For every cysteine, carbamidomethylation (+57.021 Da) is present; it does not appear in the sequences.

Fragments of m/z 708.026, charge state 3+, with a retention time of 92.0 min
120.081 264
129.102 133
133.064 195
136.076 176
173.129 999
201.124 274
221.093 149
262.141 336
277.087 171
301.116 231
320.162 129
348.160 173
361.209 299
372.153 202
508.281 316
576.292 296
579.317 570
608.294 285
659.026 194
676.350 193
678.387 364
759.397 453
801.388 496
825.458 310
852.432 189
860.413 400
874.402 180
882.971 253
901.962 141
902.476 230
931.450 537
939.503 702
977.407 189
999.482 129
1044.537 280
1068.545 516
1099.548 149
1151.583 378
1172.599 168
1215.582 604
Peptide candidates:
1) YGVVADPFGHHWSLGQPVR 0.60
Precursor neutral mass: 2121.056 Da
Marked peaks: immonium F at 120.081 | immonium Y at 136.076 | b2 at 221.093 | b3 at 320.162 | y13 2+ at 759.397 | y15 2+ at 852.432 | y16 2+ at 901.962
Apparently also in the isolation window: TVM[Oxidation]ENFVAFVDK/2 at m/z 708.35, with b2 at 201.124 | y2 at 262.141 | b3 at 348.160 | y3 at 361.209 | y4 at 508.281 | y5 at 579.317 | y6 at 678.387 | y7 at 825.458 | y8 at 939.503 | y9 at 1068.545 | y10 at 1215.582

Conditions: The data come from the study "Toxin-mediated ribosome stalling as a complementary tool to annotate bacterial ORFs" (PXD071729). The sample under study is from Mycobacterium tuberculosis H37Rv. Enzymatic digestion was performed using trypsin. The measurements were made on Orbitrap Eclipse.